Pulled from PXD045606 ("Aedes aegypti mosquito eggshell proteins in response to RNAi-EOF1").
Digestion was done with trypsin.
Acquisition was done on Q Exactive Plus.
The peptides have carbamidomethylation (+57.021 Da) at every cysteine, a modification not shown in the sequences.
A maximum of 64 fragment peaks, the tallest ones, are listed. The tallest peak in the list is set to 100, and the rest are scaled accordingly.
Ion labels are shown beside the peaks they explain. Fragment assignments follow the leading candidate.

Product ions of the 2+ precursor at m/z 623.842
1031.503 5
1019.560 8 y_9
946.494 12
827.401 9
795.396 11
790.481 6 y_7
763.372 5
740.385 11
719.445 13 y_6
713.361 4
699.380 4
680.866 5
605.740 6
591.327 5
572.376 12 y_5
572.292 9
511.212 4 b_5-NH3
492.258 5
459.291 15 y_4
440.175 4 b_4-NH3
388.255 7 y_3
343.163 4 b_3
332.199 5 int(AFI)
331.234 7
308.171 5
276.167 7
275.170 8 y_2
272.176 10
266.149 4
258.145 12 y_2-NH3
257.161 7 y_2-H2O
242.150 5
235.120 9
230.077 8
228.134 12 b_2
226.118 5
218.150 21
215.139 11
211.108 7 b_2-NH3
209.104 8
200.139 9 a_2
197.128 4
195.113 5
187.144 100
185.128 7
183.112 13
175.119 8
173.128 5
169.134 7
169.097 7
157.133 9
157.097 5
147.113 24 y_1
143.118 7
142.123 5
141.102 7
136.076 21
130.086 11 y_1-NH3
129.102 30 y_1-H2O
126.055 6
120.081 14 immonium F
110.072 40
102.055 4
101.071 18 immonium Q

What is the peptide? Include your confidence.
1) LNDNAFIAIQK (confidence 99%)

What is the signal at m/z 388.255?
The peak at m/z 388.255 is assigned to y_3, which represents the last 3 residues (IQK), charge 1+.

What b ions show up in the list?
b2 and b3.

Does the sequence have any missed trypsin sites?
No.